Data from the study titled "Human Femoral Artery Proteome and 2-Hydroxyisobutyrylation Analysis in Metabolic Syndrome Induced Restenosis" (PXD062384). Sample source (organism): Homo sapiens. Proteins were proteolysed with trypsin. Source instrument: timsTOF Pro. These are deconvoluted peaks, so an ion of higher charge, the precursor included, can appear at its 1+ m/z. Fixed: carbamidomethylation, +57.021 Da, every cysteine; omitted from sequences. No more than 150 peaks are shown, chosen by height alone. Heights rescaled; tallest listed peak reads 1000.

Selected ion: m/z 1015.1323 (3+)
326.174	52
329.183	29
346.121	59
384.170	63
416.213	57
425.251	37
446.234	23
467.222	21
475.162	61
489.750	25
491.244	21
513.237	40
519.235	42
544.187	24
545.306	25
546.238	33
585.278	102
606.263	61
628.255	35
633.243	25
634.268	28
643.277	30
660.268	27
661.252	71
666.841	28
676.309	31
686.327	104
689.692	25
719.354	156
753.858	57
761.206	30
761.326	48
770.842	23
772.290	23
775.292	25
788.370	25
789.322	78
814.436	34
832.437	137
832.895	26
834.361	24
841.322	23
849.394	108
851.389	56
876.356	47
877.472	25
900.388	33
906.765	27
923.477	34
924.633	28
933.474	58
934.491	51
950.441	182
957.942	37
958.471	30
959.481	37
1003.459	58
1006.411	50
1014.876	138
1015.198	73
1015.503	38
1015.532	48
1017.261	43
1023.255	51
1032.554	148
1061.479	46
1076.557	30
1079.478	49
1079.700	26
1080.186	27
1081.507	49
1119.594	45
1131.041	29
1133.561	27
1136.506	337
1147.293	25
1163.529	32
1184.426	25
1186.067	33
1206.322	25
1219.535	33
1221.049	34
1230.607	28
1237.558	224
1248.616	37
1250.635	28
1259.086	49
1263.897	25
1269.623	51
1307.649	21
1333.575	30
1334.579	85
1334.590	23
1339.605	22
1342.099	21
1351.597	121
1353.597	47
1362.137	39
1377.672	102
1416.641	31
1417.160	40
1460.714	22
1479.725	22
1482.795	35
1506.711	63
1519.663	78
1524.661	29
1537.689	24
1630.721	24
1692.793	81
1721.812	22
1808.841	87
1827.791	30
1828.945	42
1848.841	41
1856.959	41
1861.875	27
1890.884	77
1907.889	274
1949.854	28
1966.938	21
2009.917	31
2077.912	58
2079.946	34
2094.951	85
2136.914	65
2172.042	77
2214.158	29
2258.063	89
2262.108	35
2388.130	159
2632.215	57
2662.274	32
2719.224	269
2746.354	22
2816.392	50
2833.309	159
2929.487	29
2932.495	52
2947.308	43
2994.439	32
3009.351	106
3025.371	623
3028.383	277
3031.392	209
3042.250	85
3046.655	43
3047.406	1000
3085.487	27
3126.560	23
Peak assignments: y4 = 425.25; a4 = 491.24; b4 = 519.24; y5 = 585.28; b5 = 606.26; y12^2+ = 676.31; y6 = 686.33; b6 = 719.35; b13^2+ = 753.86; b7-H2O = 814.44; b7 = 832.44; y7 = 849.39; b8 = 933.47; y8 = 950.44; y17^2+ = 1006.41; b9 = 1032.55; y9-H2O = 1061.48; y9 = 1079.48; b10 = 1119.59; y10 = 1136.51; y11-H2O = 1219.54; b21-H2O^2+ = 1221.05; b11-H2O = 1230.61; y11 = 1237.56; b11 = 1248.62; y12-H2O = 1333.58; y12-NH3 = 1334.58; y12 = 1351.60; b12 = 1377.67; b13 = 1506.71; y13-H2O = 1519.66; y13 = 1537.69; b14 = 1692.79; b16-NH3 = 1890.88; b16 = 1907.89
Suggested sequence: YFAHSILTVSEEEWNTGETYTCVVAH, confident, 99%
Chemical formula: C136H195N33O45S | Monoisotopic mass: 3042.3706 Da | Explained intensity: 31% | Protein: Immunoglobulin heavy constant mu (IGHM, P01871) | Protein positions: 392-417 | Species: Homo sapiens | Measured neutral mass: 3042.375 Da | Specificity: one end was not made by the enzyme | Order taken from the database: Y1-H4, V23-H26